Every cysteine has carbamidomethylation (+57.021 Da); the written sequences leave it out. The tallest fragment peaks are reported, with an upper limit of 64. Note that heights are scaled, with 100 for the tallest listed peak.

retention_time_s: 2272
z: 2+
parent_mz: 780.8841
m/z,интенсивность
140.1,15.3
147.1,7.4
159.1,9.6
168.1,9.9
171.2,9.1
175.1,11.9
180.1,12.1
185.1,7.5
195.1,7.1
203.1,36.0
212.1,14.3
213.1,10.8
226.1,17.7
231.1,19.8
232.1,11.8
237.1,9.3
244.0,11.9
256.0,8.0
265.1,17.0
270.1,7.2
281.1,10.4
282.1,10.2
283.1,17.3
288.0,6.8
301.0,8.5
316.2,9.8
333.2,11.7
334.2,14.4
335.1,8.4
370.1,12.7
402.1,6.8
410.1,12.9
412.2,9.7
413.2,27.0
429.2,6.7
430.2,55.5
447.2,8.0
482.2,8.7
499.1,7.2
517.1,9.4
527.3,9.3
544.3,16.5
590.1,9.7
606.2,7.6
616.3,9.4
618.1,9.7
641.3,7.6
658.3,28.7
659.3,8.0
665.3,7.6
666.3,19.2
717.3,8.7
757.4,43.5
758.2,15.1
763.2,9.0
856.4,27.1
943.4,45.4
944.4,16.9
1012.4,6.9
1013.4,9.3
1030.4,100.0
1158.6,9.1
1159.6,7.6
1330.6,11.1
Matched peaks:
  175.1 y(1)
  232.1 y(2)
  333.2 y(3)
  430.2 y(4)
  544.3 y(5)
  658.3 y(6)
  757.4 y(7)
  856.4 y(8)
  429.2 y(8)²⁺
  943.4 y(9)
  1030.4 y(10)
  1158.6 y(11)
  1330.6 y(13)
  231.1 b(2)
  288.0 b(3)
  618.1 b(6)
  665.3 b(13)²⁺
  316.2 y(3)-NH3
  412.2 y(4)-H2O
  413.2 y(4)-NH3
  527.3 y(5)-NH3
  641.3 y(6)-NH3
  1012.4 y(10)-H2O
  270.1 b(3)-H2O
  203.1 a(2)
  659.3 y(6) 13C
  758.2 y(7) 13C
  944.4 y(9) 13C
  1159.6 y(11) 13C
Proposed peptide: TEGDKSSVVNNPTGR
Estimated confidence: 99%
Mods: none; Elemental formula: C62H105N21O26; Mass error: -0.2 ppm; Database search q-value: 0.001; Source protein: Stationary-phase-induced ribosome-associated protein (sra, P68193); Residues: 25-39; Precursor neutral mass: 1559.754 Da; Cleavage: one end was not made by the enzyme

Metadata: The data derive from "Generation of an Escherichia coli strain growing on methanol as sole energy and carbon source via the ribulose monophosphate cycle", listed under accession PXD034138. This one is from Escherichia coli. Digestion: trypsin. Which instrument? Orbitrap Fusion Lumos. Low-resolution MS/MS; allow 0.5 m/z on fragment masses.